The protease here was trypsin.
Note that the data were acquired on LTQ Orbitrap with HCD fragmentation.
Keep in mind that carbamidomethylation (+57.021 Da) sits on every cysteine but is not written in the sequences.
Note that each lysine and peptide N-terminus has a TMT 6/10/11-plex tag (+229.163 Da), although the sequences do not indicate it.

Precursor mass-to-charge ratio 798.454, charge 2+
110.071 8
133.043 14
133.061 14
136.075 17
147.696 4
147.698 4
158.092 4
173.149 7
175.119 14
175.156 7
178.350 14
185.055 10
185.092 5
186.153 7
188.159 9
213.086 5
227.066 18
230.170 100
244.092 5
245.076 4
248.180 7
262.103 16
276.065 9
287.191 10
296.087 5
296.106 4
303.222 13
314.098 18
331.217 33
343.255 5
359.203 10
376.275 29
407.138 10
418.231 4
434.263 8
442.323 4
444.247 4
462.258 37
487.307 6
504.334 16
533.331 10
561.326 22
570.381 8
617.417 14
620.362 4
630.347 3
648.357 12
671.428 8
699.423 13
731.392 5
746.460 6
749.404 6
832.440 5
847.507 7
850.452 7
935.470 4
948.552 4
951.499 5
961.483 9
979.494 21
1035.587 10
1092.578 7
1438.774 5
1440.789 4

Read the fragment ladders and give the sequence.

Charge 2+ and m/z 798.454 put the neutral mass of the precursor at 1594.893 Da.

Series: y; read from: C-terminus; start: water plus a proton (19.018):
y1 376.275: +357.257 = K(+229.16)
y2 504.334: +128.059 = Q
y3 617.417: +113.083 = L/I
y4 746.460: +129.043 = E
y5 847.507: +101.047 = T
y6 948.552: +101.045 = T
y7 1035.587: +87.035 = S
Whole peptide (MH+) minus the last y ion: 560.31 = a gap, not read here

Reading the b ions from the N-terminus, with a proton (1.007) as the start:
b1 331.217: +330.210 = T with the terminal +229.16
b2 462.258: +131.041 = M
b3 561.326: +99.068 = V
b4 648.357: +87.031 = S
b5 749.404: +101.047 = T
b6 850.452: +101.048 = T
b7 979.494: +129.042 = E
b8 1092.578: +113.084 = L/I
Interval from the last b ion to the full peptide (MH+ less H2O): 485.31 = a gap that may be K(+229.16) + Q (this step gives no order)

The spectrum is assigned to TMVSTTELQK, calculated mass 1594.901 Da. The ladders do not distinguish L from I.

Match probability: 99%
Fragment matches: intact tag = 230.170 | b2 = 462.258 | b1 = 331.217 | y1 = 376.275 | b3 = 561.326 | b7 = 979.494 | y2 = 504.334 | y3 = 617.417 | a1 = 303.222 | b4 = 648.357 | a3 = 533.331 | y7 = 1035.587 | b7-H2O = 961.483 | a2 = 434.263 | y5 = 847.507 | b8 = 1092.578 | b6 = 850.452 | b5 = 749.404 | y4 = 746.460 | y2-NH3 = 487.307 | a7 = 951.499 | b6-H2O = 832.440 | b5-H2O = 731.392 | b2-H2O = 444.247 | y6 = 948.552 | a4 = 620.362 | b4-H2O = 630.347